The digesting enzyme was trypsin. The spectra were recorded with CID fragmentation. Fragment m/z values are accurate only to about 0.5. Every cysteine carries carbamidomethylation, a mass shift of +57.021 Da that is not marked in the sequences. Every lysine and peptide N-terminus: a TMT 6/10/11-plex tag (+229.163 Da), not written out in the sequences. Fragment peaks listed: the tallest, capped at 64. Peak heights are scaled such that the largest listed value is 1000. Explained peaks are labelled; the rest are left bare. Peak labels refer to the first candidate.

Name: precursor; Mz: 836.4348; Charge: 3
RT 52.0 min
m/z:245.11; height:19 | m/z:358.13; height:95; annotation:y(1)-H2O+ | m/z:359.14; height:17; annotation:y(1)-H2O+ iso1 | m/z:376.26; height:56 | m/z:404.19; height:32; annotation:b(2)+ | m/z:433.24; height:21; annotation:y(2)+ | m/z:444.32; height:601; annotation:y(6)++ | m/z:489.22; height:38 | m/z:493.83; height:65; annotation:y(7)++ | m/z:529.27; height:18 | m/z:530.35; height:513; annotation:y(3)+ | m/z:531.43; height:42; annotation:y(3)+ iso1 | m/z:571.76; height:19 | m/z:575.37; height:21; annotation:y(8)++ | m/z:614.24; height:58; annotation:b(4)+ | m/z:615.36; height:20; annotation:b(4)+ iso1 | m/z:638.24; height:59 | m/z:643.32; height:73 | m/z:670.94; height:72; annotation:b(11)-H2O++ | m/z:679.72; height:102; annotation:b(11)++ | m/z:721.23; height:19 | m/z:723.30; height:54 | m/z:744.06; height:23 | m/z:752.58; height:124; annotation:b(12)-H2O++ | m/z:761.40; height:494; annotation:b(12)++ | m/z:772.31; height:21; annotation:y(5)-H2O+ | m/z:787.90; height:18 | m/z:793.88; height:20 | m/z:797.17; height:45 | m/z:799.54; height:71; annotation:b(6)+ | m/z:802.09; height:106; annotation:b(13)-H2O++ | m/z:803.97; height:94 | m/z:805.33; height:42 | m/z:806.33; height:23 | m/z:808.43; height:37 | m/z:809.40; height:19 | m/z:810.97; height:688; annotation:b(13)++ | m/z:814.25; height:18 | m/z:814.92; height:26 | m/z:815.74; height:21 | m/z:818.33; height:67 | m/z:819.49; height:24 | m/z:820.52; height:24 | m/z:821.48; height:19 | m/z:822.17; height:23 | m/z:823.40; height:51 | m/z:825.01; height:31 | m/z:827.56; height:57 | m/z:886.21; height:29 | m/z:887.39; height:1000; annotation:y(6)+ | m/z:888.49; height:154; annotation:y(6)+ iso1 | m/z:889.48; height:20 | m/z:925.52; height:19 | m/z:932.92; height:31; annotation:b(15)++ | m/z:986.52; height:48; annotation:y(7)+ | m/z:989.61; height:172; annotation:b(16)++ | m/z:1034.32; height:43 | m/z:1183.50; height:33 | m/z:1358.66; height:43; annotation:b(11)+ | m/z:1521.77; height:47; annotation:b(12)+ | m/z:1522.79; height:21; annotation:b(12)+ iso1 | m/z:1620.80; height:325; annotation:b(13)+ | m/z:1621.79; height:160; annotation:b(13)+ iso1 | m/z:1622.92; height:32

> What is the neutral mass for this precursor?
2506.283 Da, obtained as 3 × (m/z − 1.00728).

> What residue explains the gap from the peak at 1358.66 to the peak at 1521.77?
Gap of 163.11 observed, consistent with residue mass 163.06 for tyrosine (Y).

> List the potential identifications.
SSPLGQNDNSEYVPM[Oxidation]LPGK 99%

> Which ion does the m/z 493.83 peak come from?
The identity of the m/z 493.83 peak is y(7)++: the last 7 residues (VPMLPGK), charge 2+.